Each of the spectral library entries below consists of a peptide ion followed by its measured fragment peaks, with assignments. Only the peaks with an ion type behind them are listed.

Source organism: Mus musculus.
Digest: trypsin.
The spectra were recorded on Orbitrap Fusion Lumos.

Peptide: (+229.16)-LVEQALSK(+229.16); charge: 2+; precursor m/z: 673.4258
230.170 100% <whole tag>, 315.259 31% <a1>, 343.254 50% <b1>, 376.275 26% <y1>, 414.327 13% <a2>, 428.213 4% <internal VEQA>,
442.322 31% <b2>, 463.307 36% <y2>, 543.370 5% <a3>, 571.364 29% <b3>, 576.391 25% <y3>, 647.429 23% <y4>,
671.429 5% <a4>, 699.423 29% <b4>, 742.469 4% <a5>, 758.459 9% <y5-17>, 770.460 32% <b5>, 775.488 18% <y5>,
883.545 23% <b6>, 886.518 5% <y6-18>, 904.530 25% <y6>, 970.577 8% <b7>, 1003.598 31% <y7>
Reliability: 0.99

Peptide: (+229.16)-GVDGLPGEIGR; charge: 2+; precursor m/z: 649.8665
112.087 7% <imm(R-17)>, 155.081 9% <internal PG>, 158.092 7% <y1-17>, 175.118 30% <y1>, 215.113 6% <y2-17>, 230.169 67% <whole tag>,
232.140 8% <y2>, 284.123 26% <internal PGE>, 287.190 16% <b1>, 328.198 8% <y3-17>, 345.224 24% <y3>, 358.264 8% <a2>,
386.259 16% <b2>, 397.208 7% <internal LPGE>, 501.286 46% <b3>, 558.307 36% <b4>, 611.313 16% <y6-17>, 628.339 26% <y6>,
640.864 9% <parent-18^2>, 643.396 45% <a5>, 671.391 71% <b5>, 798.445 100% <y8>, 825.465 17% <b7>, 913.471 16% <y9>,
926.511 6% <a8>, 954.507 34% <b8>
Reliability: 0.99

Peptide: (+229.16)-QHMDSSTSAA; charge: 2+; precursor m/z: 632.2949
104.053 7% <imm(M)>, 110.071 3% <imm(H)>, 143.081 1% <y2-18>, 157.061 1% <internal SS-18>, 159.076 7% <internal SA>, 161.092 7% <y2>,
171.076 8% <internal ST-18>, 175.071 2% <internal SS>, 189.087 2% <internal ST>, 203.066 2% <internal DS>, 230.170 7% <whole tag>, 247.075 3% <internal MD>,
269.107 2% <internal HM>, 316.096 2% <internal MDS-18>, 330.234 6% <a1>, 334.107 2% <internal MDS>, 358.229 26% <b1>, 384.134 2% <internal HMD>,
449.208 16% <b6-18^2>, 458.213 5% <b6^2>, 467.293 29% <a2>, 495.288 77% <b2>, 499.732 3% <b7-18^2>, 543.248 2% <b8-18^2>,
598.333 3% <a3>, 626.328 10% <b3>, 723.345 2% <b4-18>, 741.355 100% <b4>, 800.393 3% <a5>, 810.377 25% <b5-18>,
828.387 36% <b5>, 887.423 4% <a6>, 897.408 5% <b6-18>, 915.418 3% <b6>, 998.455 1% <b7-18>
Reliability: 0.99